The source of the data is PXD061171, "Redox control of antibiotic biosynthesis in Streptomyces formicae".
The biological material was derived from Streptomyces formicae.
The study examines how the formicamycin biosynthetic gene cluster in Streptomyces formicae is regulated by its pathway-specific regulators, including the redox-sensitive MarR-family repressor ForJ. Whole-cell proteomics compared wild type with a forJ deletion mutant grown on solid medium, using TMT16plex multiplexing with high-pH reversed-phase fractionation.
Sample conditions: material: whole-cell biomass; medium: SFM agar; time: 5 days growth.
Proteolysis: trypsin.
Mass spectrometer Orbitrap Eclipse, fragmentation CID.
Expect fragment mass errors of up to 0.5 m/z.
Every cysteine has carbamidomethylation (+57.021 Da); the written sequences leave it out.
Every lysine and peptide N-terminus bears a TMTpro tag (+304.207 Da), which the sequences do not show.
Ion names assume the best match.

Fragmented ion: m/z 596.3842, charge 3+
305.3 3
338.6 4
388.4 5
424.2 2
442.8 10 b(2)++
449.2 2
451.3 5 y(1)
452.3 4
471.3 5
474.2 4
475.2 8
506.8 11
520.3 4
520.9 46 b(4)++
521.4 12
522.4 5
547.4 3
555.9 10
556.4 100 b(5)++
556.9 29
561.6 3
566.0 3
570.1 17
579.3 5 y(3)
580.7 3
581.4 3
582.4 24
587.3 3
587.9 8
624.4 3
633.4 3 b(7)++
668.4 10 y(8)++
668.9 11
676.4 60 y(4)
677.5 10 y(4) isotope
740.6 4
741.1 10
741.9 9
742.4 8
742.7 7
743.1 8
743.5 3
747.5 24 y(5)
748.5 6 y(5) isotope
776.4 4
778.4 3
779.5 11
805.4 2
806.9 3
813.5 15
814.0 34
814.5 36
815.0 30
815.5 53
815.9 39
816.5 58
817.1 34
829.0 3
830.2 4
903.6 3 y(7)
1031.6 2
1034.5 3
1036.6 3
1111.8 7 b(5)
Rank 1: FKGVAPGAK
Confidence: very strong, 99%
Modified residues: only the fixed ones; Elemental formula: C65[13C]21H142N14[15N]6O19; Theoretical neutral mass: 1786.1287 Da; Explained intensity: 34%; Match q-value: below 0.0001; Stretches of unproven order: G3-V4